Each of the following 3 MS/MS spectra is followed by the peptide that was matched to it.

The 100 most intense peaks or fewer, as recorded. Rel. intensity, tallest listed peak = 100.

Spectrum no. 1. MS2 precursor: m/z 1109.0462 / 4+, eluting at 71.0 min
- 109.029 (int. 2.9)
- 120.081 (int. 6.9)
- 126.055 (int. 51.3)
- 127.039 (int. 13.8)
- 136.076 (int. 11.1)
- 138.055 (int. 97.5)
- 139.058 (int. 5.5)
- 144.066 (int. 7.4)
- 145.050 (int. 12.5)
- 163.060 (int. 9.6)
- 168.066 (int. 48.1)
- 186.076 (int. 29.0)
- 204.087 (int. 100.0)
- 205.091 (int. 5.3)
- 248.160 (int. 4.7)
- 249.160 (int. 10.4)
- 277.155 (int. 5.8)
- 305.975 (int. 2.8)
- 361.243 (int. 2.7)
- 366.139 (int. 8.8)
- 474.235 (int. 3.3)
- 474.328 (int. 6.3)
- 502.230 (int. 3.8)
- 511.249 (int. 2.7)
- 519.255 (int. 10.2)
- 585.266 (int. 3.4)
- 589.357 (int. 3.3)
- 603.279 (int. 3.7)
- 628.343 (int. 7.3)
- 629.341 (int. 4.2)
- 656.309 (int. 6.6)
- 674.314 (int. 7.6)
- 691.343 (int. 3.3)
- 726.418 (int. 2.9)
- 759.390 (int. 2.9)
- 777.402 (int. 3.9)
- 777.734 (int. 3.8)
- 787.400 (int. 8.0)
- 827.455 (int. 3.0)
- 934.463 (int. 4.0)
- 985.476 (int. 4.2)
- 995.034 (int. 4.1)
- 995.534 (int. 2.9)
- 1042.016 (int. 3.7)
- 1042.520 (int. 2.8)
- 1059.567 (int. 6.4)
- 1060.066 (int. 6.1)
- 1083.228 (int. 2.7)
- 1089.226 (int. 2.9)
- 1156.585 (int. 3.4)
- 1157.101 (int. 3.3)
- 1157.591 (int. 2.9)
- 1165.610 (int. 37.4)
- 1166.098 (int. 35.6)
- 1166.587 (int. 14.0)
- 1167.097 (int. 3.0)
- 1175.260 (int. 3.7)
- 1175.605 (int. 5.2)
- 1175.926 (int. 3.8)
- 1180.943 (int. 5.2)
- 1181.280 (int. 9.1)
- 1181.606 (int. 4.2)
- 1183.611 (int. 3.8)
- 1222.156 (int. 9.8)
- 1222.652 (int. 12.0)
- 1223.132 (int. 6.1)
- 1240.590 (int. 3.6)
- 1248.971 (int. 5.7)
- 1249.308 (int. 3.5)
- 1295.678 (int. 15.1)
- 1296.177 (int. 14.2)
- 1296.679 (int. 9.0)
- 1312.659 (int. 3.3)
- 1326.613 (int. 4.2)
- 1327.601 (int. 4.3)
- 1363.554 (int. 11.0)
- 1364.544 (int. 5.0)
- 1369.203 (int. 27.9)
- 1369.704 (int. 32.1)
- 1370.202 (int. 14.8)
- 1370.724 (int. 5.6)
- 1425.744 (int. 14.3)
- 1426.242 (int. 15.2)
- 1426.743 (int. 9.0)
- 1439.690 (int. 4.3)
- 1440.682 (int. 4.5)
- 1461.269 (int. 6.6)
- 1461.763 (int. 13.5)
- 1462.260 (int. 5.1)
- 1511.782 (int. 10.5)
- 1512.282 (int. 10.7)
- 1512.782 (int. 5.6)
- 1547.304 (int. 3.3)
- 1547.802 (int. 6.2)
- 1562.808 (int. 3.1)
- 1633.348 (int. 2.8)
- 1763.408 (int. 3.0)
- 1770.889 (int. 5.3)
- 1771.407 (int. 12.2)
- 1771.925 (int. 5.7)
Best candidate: YLGN(HexNAc2Hex3)ATAIFFLPDEGKLQHLENELTHDIITK
Chance of being right: 0.90
Molecular formula: C196H306N42O74
Intensity explained: 70%
Backbone bonds with an ion: 21 of 30
Protein match: Alpha-1-antitrypsin (SERPINA1, P01009)
Neutral mass: 4432.156 Da
What each peak is: 120.081: Imm-F, 136.076: Imm-Y, 138.055: ox HexNAc fragment, 139.058: ox HexNAc fragment iso1, 144.066: ox HexNAc fragment, 168.066: ox HexNAc-2H2O, 186.076: ox HexNAc-H2O, 204.087: ox HexNAc, 205.091: ox HexNAc iso1, 248.160: y2, 249.160: a2, 277.155: b2, 361.243: y3, 366.139: ox HexHexNAc, 474.328: y4, 502.230: b5-NH3, 519.255: b5, 589.357: y5, 603.279: b6-NH3, 674.314: b7-NH3, 691.343: b7, 726.418: y6, 777.402: y20^3+, 777.734: y20^3+ iso1, 787.400: b8-NH3, 827.455: y7, 934.463: b9-NH3, 995.034: y17^2+, 995.534: y17^2+ iso1, 1059.567: y18^2+, 1060.066: y18^2+ iso1, 1156.585: y20-H2O^2+, 1157.101: y20-NH3^2+, 1165.610: y20^2+, 1180.943: Y0^3+, 1181.280: Y0^3+ iso1, 1181.606: Y0^3+ iso2, 1183.611: y10, 1222.156: y21^2+, 1222.652: y21^2+ iso1, 1295.678: y22^2+, 1296.177: y22^2+ iso1, 1296.679: y22^2+ iso2, 1312.659: y11, 1369.203: y23^2+, 1369.704: y23^2+ iso1, 1370.202: y23^2+ iso2, 1425.744: y12, 1426.743: y12 iso1, 1461.269: y25^2+, 1461.763: y25^2+ iso1, 1462.260: y25^2+ iso2, 1511.782: y26^2+, 1512.282: y26^2+ iso1, 1512.782: y26^2+ iso2, 1547.304: y27^2+, 1547.802: y27^2+ iso1, 1562.808: y13, 1770.889: Y0^2+

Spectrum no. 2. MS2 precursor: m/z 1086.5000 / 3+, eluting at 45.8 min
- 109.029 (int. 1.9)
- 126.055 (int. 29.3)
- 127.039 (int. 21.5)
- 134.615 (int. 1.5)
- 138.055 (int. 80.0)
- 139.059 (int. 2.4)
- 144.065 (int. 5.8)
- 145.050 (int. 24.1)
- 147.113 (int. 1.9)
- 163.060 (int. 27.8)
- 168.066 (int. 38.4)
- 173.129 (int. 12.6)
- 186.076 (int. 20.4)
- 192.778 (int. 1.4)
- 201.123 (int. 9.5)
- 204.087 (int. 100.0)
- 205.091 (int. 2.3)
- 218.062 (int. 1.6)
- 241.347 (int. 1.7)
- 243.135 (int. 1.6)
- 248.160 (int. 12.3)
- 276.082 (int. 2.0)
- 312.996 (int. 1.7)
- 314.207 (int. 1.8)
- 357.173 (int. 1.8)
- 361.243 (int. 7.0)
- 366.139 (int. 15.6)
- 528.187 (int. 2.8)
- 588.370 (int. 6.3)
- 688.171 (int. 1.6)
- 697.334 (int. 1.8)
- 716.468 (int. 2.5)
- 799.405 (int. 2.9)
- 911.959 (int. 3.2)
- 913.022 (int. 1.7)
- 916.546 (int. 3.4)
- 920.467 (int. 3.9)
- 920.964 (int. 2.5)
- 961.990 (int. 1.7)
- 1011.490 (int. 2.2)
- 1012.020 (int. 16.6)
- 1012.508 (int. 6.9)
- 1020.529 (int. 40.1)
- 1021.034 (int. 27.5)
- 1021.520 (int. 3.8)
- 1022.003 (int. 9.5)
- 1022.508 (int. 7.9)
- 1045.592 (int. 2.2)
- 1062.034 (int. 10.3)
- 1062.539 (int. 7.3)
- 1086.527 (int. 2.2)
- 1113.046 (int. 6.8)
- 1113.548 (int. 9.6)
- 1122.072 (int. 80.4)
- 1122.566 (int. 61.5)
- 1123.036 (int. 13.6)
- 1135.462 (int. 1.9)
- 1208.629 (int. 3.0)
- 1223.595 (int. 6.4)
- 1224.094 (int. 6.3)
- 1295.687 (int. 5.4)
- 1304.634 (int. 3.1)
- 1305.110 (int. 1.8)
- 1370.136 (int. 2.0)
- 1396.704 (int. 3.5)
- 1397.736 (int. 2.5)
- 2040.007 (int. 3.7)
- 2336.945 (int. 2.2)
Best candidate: TVLEN(HexNAc2Hex5)STSYEEAKNLLTK selected as M+1
Chance of being right: 0.90
Molecular formula: C134H222N24O68
Intensity explained: 71%
Backbone bonds with an ion: 11 of 17
Protein match: Acid ceramidase (ASAH1, Q13510)
Neutral mass: 3256.478 Da (M+1 peak)
What each peak is: 138.055: ox HexNAc fragment, 139.059: ox HexNAc fragment iso1, 144.065: ox HexNAc fragment, 147.113: y1, 168.066: ox HexNAc-2H2O, 173.129: a2, 186.076: ox HexNAc-H2O, 201.123: b2, 204.087: ox HexNAc, 205.091: ox HexNAc iso1, 243.135: internal-LE, 248.160: y2, 314.207: b3, 357.173: internal-LEN, 361.243: y3, 366.139: ox HexHexNAc, 528.187: ox Hex2HexNAc, 588.370: y5, 716.468: y6, 799.405: y14^2+, 911.959: y16-NH3^2+, 916.546: y8, 920.467: y16^2+, 920.964: y16^2+ iso1, 1020.529: Y0^2+, 1021.034: Y0^2+ iso1, 1045.592: y9, 1122.072: Y1^2+, 1122.566: Y1^2+ iso1, 1223.595: Y2^2+, 1224.094: Y2^2+ iso1, 1295.687: y11, 1304.634: Y3^2+

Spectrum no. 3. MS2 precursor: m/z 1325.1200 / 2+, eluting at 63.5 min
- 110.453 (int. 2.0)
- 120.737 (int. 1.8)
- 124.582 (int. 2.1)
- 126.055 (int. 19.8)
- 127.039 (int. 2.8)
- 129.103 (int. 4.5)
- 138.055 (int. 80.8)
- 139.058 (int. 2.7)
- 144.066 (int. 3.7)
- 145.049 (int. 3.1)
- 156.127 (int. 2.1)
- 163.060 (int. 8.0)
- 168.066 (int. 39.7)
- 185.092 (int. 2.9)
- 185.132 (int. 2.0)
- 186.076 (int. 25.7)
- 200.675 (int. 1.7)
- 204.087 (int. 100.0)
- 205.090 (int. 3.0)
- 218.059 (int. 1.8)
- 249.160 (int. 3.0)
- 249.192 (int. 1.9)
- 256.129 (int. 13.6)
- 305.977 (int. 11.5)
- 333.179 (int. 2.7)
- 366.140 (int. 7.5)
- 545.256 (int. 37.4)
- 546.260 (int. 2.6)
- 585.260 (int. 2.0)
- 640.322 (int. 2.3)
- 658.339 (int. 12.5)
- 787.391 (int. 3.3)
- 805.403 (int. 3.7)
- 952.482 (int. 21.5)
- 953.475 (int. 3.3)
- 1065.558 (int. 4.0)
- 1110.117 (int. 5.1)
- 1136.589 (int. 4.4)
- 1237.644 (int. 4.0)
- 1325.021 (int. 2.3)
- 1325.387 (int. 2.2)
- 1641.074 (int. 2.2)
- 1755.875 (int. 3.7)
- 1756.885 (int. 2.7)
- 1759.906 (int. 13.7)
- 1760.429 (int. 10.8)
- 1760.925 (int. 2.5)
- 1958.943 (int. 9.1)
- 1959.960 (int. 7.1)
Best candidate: YLGN(HexNAc2Hex3)ATAIFFLPDEGK selected as M+1
Chance of being right: 0.90
Molecular formula: C117H178N20O49
Intensity explained: 76%
Backbone bonds with an ion: 8 of 15
Protein match: Alpha-1-antitrypsin (SERPINA1, P01009)
Neutral mass: 2648.225 Da (M+1 peak)
What each peak is: 129.103: y1-H2O, 138.055: ox HexNAc fragment, 139.058: ox HexNAc fragment iso1, 144.066: ox HexNAc fragment, 168.066: ox HexNAc-2H2O, 186.076: ox HexNAc-H2O, 204.087: ox HexNAc, 205.090: ox HexNAc iso1, 249.160: a2, 333.179: y3, 366.140: ox HexHexNAc, 545.256: y5, 546.260: y5 iso1, 640.322: y6-H2O, 658.339: y6, 787.391: b8-NH3, 805.403: y7, 952.482: y8, 1065.558: y9, 1136.589: y10, 1237.644: y11, 1755.875: Y0, 1756.885: Y0 iso1, 1958.943: Y1, 1959.960: Y1 iso1

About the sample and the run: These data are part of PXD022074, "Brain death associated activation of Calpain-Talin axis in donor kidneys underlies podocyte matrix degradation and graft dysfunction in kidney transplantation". The biological source of the sample is Homo sapiens. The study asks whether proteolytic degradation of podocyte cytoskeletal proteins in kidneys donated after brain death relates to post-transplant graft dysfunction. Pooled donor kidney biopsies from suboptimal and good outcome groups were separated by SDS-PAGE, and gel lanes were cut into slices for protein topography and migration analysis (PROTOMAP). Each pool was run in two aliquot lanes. The digestion used trypsin. MS instrument: Q Exactive HF.